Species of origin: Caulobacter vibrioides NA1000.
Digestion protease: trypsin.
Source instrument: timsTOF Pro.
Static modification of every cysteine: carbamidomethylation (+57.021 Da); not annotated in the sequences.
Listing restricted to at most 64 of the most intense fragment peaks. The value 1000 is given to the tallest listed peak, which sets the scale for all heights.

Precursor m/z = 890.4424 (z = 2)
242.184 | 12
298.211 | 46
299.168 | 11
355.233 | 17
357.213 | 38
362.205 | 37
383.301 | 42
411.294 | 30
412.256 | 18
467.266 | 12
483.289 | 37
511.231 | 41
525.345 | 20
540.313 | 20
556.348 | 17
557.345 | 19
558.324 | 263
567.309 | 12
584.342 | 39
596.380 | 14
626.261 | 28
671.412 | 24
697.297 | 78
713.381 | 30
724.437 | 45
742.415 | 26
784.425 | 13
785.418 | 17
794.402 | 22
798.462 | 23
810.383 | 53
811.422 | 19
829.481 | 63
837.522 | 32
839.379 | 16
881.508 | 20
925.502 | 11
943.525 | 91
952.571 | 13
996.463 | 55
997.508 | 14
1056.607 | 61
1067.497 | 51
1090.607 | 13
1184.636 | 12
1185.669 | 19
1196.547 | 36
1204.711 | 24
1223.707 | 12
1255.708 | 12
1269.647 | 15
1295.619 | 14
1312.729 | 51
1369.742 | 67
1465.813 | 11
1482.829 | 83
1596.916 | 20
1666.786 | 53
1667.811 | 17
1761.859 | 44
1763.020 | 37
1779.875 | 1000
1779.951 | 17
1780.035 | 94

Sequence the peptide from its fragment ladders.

The precursor has m/z 890.4424 and charge 2+, which gives a neutral mass of 1778.870 Da.

Starting from water plus a proton (19.018), the y series reads from the C-terminus:
y(n) 511.231: +492.213 = a gap (residues unknown)
y(n) 626.261: +115.030 = D
y(n) 697.297: +71.036 = A
y(n) 810.383: +113.086 = L/I
y(n) 996.463: +186.080 = W
y(n) 1067.497: +71.034 = A
y(n) 1196.547: +129.050 = E
y(n) 1295.619: +99.072 = V
y(n) 1666.786: +371.167 = a gap (residues unknown)
Step from the final y ion to the whole peptide (MH+): 113.09 = L/I

Reading the b ions from the N-terminus, with a proton (1.007) as the start:
b2 242.184: +241.177 = a gap that could be K + L/I
b3 357.213: +115.029 = D
b5 584.342: +227.129 = a gap that could be A + R, or L/I + N, or Q + V
b6 713.381: +129.039 = E
b7 784.425: +71.044 = A
b(n) 1269.647: +485.222 = a gap (residues unknown)
Whole peptide (MH+, less water) minus the last b ion: 492.22 = a gap (residues unknown)

Joining the ladders at b 242.184 and y 1666.786: 128.09 = K
Joining the ladders at b 357.213 and y 1295.619: 128.05 = Q

So far the sequence reads LKDQVEAWLAD[492.213], with masses in place of the unread parts. Mass does not tell L from I, so L stands for either.

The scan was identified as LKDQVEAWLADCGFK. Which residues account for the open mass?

C(+57.02)GFK weighs 492.215, for the gap of 492.213.
Its calculated mass is 1778.866 Da, and the precursor gives 1778.870.

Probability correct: 99%
Peak labels:
mz,ion
511.231,y_4
626.261,y_5 +D
697.297,y_6 +A
810.383,y_7 +L
996.463,y_8 +W
1067.497,y_9 +A
1196.547,y_10 +E
1295.619,y_11 +V
1666.786,y_14 +KDQ
242.184,b_2 +LK
357.213,b_3 +D
584.342,b_5 +QV
713.381,b_6 +E
784.425,b_7 +A
1269.647,b_11
467.266,b_4-H2O
567.309,b_5-NH3
556.348,a_5
1779.875,precursor
Probable co-eluting peptide: IAIIGGAQLNGTIPVSGAK (2+, m/z 890.52): b_3 298.211, y_4 362.205, b_4 411.294, y_6 558.324, b_7 596.380, y_7 671.412, b_8 724.437, y_9 829.481, b_9 837.522, y_10 943.525, y_11 1056.607, y_13 1255.708, y_14 1312.729, y_15 1369.742, y_16 1482.829